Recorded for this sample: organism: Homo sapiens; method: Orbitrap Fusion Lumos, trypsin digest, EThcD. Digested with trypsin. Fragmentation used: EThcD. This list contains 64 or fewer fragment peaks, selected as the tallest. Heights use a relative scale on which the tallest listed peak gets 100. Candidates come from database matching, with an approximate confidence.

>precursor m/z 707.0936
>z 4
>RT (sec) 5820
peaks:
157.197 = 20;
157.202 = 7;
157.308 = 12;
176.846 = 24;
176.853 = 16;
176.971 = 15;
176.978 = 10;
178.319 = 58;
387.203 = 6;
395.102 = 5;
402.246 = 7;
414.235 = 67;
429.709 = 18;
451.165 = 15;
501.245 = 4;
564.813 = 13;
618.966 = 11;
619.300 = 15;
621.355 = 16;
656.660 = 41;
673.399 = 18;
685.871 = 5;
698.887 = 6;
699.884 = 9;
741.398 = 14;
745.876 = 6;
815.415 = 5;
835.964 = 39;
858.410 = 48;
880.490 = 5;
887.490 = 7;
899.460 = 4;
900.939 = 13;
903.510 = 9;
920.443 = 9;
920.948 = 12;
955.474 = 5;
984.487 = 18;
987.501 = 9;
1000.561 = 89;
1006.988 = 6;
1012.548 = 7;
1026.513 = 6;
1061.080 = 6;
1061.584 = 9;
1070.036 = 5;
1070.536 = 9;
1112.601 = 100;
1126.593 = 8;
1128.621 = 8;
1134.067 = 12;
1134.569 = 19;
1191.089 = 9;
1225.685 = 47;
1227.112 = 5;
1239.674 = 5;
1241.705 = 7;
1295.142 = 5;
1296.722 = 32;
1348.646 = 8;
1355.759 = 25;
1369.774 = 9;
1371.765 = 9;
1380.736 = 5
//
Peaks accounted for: 858.410 = y7; 429.709 = y7²⁺; 619.300 = y15³⁺; 955.474 = z8; 1026.513 = z9; 920.443 = z15²⁺; 1295.142 = z23²⁺; 618.966 = b17³⁺; 984.487 = b18²⁺; 656.660 = b18³⁺; 815.415 = c8; 987.501 = c10; 745.876 = c14²⁺; 900.939 = c16²⁺; 1070.036 = c20²⁺; 1134.067 = c21²⁺; 1191.089 = c22²⁺; 1348.646 = c24²⁺; 920.948 = z15²⁺ 13C; 1070.536 = c20²⁺ 13C; 1134.569 = c21²⁺ 13C
Sequence: YGHVNVAGTAKPYDYFAIPGQNEWK
Confidence: 90%
Mods: none
Formula: C132H185N33O37
Theoretical neutral mass: 2824.3609 Da
Precursor error: -5.5 ppm
Explained intensity: 27%
Cleavages seen: 11 of 24
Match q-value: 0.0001